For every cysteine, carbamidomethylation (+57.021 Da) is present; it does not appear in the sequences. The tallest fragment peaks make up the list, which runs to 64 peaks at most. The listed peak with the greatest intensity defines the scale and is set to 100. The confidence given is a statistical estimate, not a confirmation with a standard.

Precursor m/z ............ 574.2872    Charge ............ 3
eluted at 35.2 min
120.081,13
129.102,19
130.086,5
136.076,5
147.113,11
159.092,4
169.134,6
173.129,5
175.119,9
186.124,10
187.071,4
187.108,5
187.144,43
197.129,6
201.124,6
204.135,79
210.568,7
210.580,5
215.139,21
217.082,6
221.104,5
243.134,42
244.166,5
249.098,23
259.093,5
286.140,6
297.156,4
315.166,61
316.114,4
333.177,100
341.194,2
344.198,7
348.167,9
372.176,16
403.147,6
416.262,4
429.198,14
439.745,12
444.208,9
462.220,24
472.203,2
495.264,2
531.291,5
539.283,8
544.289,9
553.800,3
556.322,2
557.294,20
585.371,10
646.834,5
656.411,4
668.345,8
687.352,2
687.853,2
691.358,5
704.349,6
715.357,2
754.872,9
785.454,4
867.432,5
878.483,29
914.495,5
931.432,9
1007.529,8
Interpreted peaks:
  147.113 y1 +K
  341.194 y3 +GH
  715.357 y6 +QM[Oxidation]V
  931.432 y8 +SE
  687.352 y12^2
  249.098 b2 +[Gln->pyro-Glu]-QH
  348.167 b3 +V
  544.289 b5 +PV
  691.358 b6 +F
  129.102 y1-H2O
  130.086 y1-NH3
  867.432 y8-CH4SO
  221.104 a2
  120.081 immonium F
  687.853 y12^2 M+1
Candidates, best first:
1. [Gln->pyro-Glu]-QHVPVFVSEQM[Oxidation]VGHK - 85%
2. something else - 15%
Elemental formula: C77H117N21O22S; Theoretical neutral mass: 1719.8403 Da; Error: -0.3 ppm; Cleavages seen: 8 of 14; Organism: Synechocystis sp.; Neutral mass: 1719.840 Da; Order not fixed by the main ion series: Q1-H2, P4-V5, S8-E9, Q10-V12, G13-H14

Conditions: This sample is of Synechocystis sp. PCC 6803 substr. GT-I origin. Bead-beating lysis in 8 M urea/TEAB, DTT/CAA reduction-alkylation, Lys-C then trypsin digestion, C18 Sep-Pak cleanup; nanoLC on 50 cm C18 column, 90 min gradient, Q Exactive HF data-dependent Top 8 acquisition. Sample conditions: strain: PCC 6803 substrain GT-I; material: cells; medium: BG-11; setting: turbidostat photobioreactor, artificial day-night light regime, 7% CO2. Digest: trypsin. Mass spectrometer: Q Exactive HF. Fragmentation method: HCD.